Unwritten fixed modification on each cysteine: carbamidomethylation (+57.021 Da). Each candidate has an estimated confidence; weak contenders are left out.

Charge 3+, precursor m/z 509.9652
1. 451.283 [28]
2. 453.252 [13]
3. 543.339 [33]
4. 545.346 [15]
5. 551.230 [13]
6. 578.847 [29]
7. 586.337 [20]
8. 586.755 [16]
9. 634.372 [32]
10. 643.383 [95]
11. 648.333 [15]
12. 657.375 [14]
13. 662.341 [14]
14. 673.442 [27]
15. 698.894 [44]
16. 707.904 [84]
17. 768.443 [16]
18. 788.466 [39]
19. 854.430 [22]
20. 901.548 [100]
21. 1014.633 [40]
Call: IEEAAILDKELKR
Assignment confidence: high, 99%
Modified residues: none; Calculated monoisotopic mass: 1526.8668 Da; Precursor error: +4.6 ppm; Matched intensity: 80%; Bonds covered: 9 of 12
Explained peaks: {"451.28": "y7(2+)", "543.34": "y9(2+)", "545.35": "y4", "578.85": "y10(2+)", "634.37": "y11-18(2+)", "643.38": "y11(2+)", "673.44": "y5", "698.89": "y12-18(2+)", "707.90": "y12(2+)", "788.47": "y6", "901.55": "y7", "1014.63": "y8"}

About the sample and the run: The sample was prepared from Arabidopsis thaliana. Recorded for this sample: strain: Col-0; time: 2.5 weeks growth; medium: soil, 16 hour photoperiod. Proteins were digested with trypsin. For these measurements the instrument was Q Exactive.